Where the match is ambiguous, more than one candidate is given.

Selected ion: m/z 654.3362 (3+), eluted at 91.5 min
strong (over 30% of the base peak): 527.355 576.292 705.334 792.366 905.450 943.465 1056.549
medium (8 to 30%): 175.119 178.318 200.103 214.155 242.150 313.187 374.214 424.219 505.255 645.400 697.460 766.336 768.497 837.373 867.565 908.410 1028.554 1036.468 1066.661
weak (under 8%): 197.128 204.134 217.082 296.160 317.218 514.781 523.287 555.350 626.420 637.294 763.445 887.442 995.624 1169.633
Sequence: KVLDVGC(cam)GGGILSEAMAQR - 0.99
Error: -0.1 ppm
Backbone bonds with an ion: 9 of 18
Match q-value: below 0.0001
Neutral mass: 1959.987 Da
What each peak is: 175.119 -> y1, 374.214 -> y3, 505.255 -> y4, 576.292 -> y5, 705.334 -> y6, 792.366 -> y7, 905.450 -> y8, 555.350 -> b5, 943.465 -> b10, 1056.549 -> b11, 1169.633 -> b12, 887.442 -> y8-H2O, 527.355 -> a5, 1028.554 -> a11, 200.103 -> int(AQ), 217.082 -> int(SE)

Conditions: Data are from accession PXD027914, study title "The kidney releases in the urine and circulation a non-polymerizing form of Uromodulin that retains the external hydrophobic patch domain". Sample conditions: organism: Homo sapiens; method: Orbitrap Fusion Lumos, trypsin digest, EThcD. The protease here was trypsin. Fragmentation by HCD.